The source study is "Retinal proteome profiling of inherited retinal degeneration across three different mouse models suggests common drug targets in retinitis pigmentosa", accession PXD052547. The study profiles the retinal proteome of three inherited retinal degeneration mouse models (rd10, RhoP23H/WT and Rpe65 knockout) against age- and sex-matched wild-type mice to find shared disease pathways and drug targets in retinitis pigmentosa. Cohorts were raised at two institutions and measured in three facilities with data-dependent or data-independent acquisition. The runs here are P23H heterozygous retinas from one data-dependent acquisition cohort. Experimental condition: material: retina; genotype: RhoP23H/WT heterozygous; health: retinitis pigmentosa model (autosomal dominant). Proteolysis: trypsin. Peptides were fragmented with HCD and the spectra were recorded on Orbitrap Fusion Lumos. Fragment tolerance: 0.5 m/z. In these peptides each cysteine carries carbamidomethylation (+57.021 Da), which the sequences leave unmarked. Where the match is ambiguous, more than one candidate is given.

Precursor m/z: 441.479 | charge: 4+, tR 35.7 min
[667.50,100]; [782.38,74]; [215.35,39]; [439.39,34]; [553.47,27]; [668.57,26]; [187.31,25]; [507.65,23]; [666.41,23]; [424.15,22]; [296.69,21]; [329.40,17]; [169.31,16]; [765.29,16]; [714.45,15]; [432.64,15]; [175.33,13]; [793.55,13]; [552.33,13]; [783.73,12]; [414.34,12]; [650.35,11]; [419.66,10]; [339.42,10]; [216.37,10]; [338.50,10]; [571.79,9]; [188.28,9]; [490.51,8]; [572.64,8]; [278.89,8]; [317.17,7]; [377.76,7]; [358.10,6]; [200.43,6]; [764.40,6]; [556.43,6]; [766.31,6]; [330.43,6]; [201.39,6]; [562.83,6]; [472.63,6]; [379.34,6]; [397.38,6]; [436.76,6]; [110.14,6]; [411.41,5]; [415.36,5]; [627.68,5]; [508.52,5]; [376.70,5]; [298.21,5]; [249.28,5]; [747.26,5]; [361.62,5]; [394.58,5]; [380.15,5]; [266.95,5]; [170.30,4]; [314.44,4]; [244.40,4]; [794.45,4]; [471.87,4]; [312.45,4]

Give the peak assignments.
175.33 = y1 +R, 552.33 = y9^2, 667.50 = y11^2 +TE, 782.38 = y13^2 +QT, 439.39 = y11-18^3

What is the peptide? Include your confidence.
{"LSQTTESLRNTTQQR": "probable"}